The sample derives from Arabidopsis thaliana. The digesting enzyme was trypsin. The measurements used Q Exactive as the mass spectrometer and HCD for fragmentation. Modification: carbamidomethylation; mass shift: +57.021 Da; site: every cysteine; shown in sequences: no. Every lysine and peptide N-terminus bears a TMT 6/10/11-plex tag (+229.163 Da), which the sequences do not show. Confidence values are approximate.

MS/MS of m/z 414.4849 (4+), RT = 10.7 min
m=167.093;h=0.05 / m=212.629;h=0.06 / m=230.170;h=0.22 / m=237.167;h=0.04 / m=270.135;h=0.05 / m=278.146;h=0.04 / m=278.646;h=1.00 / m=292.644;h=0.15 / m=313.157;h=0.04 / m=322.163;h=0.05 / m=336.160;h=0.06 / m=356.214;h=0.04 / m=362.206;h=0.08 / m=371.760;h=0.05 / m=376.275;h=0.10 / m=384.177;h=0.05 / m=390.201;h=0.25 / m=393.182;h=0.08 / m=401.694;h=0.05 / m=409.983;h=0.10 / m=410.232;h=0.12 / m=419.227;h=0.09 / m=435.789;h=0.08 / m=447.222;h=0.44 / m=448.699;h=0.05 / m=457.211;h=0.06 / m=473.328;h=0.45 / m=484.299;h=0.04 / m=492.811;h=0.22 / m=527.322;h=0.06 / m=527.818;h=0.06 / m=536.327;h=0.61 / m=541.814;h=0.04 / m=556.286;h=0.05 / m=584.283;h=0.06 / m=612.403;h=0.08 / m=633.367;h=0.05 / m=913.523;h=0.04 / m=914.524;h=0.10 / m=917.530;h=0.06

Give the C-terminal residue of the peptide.
K, that is, lysine.

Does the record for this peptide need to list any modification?
Negative.

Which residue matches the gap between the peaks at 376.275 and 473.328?
For a gap of 97.053, the match is proline (P), with residue mass 97.053.

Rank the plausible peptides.
CGHSNQLRPK (prob. 99%)

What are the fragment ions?
  376.275 y(1)
  473.328 y(2)
  237.167 y(2)²⁺
  371.760 y(4)²⁺
  435.789 y(5)²⁺
  492.811 y(6)²⁺
  536.327 y(7)²⁺
  633.367 y(9)²⁺
  390.201 b(1)
  447.222 b(2)
  584.283 b(3)
  292.644 b(3)²⁺
  336.160 b(4)²⁺
  393.182 b(5)²⁺
  457.211 b(6)²⁺
  612.403 y(3)-NH3
  484.299 y(6)-NH3²⁺
  527.322 y(7)-H2O²⁺
  527.818 y(7)-NH3²⁺
  384.177 b(5)-H2O²⁺
  448.699 b(6)-NH3²⁺
  362.206 a(1)
  419.227 a(2)
  556.286 a(3)
  409.983 precursor-H2O⁴⁺
  410.232 precursor-NH3⁴⁺
  230.170 whole tag

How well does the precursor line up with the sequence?
The calculated value is m/z 414.4857, and the resulting error is -2.0 ppm.